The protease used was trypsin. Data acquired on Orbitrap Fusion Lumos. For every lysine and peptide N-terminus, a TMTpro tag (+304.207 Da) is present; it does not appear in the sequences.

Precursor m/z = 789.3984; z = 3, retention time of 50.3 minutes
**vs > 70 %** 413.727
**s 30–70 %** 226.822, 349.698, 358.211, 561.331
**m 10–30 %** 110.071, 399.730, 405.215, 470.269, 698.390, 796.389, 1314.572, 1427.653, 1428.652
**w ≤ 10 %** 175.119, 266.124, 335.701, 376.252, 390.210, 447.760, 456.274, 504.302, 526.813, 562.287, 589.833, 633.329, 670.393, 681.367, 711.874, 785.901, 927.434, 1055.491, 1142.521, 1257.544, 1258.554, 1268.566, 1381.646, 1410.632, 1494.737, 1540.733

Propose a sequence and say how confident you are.
AANHQIIGS[Formyl]SQMYATAQSR (fairly confident)

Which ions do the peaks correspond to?
H immonium (110.071); y1+ (175.119); HQ internal (266.124); b4++ (349.698); b1+ (376.252); y3+ (390.210); b5-NH3++ (405.215); b5++ (413.727); b6++ (470.269); b7++ (526.813); b3+ (561.331); y6+ (633.329); a4+ (670.393); b4-NH3+ (681.367); b4+ (698.390); b11-NH3++ (711.874); b12++ (785.901); y7+ (796.389); y8+ (927.434); y9+ (1055.491); y10+ (1142.521); y11+ (1257.544); y11+ isotope (1258.554); y12+ (1314.572); y13-NH3+ (1410.632); y13+ (1427.653); y13+ isotope (1428.652); y14+ (1540.733)

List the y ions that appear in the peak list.
y1, y3, y6, y7, y8, y9, y10, y11, y12, y13 and y14.

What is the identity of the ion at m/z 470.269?
Assignment for m/z 470.269: b6++, i.e. the first 6 residues (AANHQI), charge 2+.

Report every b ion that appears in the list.
b1, b3, b4, b5, b6, b7 and b12.

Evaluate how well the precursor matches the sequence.
-1.5 ppm, based on a calculated m/z of 789.3996.